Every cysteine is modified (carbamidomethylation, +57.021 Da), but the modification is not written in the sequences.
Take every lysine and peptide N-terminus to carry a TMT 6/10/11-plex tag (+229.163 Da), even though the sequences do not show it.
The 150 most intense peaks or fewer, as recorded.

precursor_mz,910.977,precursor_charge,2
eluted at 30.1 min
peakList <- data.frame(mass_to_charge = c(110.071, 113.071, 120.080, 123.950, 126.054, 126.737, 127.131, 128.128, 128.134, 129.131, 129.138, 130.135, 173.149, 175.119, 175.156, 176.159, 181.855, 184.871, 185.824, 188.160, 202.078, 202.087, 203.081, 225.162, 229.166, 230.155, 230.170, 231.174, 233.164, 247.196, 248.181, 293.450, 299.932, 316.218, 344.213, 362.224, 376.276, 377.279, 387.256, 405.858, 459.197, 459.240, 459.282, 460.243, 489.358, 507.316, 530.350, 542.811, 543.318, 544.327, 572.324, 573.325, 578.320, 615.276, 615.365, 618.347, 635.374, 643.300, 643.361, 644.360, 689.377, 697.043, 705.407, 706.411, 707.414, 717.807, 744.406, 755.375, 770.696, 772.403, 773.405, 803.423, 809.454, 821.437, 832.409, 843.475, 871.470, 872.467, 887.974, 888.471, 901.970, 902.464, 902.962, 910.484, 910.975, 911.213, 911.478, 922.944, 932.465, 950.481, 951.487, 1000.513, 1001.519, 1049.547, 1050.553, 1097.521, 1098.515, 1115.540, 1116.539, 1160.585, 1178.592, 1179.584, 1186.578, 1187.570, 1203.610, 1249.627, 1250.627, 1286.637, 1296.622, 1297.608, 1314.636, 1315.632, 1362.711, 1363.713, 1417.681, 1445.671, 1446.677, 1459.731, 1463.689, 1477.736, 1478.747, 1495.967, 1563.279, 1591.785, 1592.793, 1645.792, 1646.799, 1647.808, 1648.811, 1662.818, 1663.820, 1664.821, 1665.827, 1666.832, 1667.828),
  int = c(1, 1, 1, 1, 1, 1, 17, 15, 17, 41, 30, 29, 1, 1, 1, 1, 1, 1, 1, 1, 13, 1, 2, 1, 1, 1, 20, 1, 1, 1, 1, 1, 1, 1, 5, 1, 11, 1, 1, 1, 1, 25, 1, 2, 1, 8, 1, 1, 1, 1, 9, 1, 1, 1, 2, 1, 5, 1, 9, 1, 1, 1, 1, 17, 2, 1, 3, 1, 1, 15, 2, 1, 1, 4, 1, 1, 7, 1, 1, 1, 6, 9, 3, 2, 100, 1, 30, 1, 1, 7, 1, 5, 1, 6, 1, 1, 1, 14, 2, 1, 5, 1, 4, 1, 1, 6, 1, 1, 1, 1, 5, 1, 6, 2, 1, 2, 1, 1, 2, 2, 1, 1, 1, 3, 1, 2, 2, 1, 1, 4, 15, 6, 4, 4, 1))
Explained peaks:
- 376.276: y1 +K
- 507.316: y2 +M
- 635.374: y3 +Q
- 706.411: y4 +A
- 821.437: y5 +D
- 950.481: y6 +E
- 1049.547: y7 +V
- 1178.592: y8 +E
- 1249.627: y9 +A
- 1362.711: y10 +L
- 1477.736: y11 +D
- 344.213: b1 +N
- 459.240: b2 +D
- 572.324: b3 +L
- 643.361: b4 +A
- 772.403: b5 +E
- 871.470: b6 +V
- 1000.513: b7 +E
- 1115.540: b8 +D
- 1186.578: b9 +A
- 1314.636: b10 +Q
- 1445.671: b11 +M
- 618.347: y3-NH3
- 803.423: y5-H2O
- 932.465: y6-H2O
- 1160.585: y8-H2O
- 1459.731: y11-H2O
- 755.375: b5-NH3
- 1097.521: b8-H2O
- 1098.515: b8-NH3
- 1296.622: b10-H2O
- 1297.608: b10-NH3
- 316.218: a1
- 544.327: a3
- 615.365: a4
- 744.406: a5
- 843.475: a6
- 1286.637: a10
- 1417.681: a11
- 901.970: parent-H2O(2+)
- 902.464: parent-NH3(2+)
- 910.975: parent(2+)
- 230.170: whole tag
- 127.131: reporter ion
- 128.128: reporter ion
- 128.134: reporter ion
- 129.131: reporter ion
- 129.138: reporter ion
- 130.135: reporter ion
- 231.174: whole tag 13C
- 377.279: y1 13C
- 460.243: b2 13C
- 573.325: b3 13C
- 644.360: b4 13C
- 707.414: y4 13C
- 773.405: b5 13C
- 872.467: b6 13C
- 902.962: parent-NH3(2+) 13C
- 911.478: parent(2+) 13C
- 951.487: y6 13C
- 1001.519: b7 13C
- 1050.553: y7 13C
- 1116.539: b8 13C
- 1179.584: y8 13C
- 1250.627: y9 13C
- 1315.632: b10 13C
- 1363.713: y10 13C
- 1446.677: b11 13C
- 1478.747: y11 13C
Rank 1: NDLAEVEDAQMK - secure
Molecular formula: C71[13C]8H131N17[15N]2O27S
Calculated mass: 1819.9392 Da
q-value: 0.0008
Protein: GatB/YqeY domain-containing protein (EU348_19545, A0A411DSA0)
Observed mass: 1819.939 Da
Order not shown by the fragments: none

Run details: The biological material was derived from Chryseobacterium sp. P567. The protease used was trypsin. The mass spectrometer used was Orbitrap Exploris 480, with HCD as the fragmentation method.